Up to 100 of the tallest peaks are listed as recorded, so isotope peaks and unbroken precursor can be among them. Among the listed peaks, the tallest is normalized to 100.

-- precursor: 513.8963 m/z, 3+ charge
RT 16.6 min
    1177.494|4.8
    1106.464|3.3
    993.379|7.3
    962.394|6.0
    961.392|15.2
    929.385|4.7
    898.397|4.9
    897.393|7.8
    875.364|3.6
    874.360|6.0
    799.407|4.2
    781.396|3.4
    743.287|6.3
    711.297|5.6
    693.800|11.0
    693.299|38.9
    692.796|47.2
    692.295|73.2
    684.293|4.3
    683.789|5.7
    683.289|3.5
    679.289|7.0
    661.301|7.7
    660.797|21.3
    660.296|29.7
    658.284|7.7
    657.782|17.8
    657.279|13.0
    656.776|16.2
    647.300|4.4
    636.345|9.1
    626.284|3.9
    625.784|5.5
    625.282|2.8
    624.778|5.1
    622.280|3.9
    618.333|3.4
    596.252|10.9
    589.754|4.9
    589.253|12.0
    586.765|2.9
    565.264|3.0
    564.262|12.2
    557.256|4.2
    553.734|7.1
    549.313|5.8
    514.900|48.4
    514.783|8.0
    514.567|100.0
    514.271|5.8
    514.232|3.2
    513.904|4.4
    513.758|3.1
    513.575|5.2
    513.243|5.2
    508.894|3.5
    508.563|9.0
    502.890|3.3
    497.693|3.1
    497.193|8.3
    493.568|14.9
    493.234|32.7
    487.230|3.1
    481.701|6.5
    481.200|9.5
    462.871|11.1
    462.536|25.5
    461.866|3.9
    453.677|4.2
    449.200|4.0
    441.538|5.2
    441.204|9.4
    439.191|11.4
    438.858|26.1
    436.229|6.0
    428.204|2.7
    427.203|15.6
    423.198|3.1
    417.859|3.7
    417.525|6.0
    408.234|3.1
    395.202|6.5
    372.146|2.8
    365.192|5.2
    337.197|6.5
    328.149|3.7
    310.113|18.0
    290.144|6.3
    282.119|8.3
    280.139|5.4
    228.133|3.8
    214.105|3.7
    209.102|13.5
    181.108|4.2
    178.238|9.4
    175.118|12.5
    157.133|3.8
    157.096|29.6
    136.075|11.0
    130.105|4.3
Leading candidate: no reliable match
Measured neutral mass: 1538.667 Da

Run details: The sample was digested using trypsin. Spectra were recorded on Orbitrap Fusion Lumos using HCD fragmentation.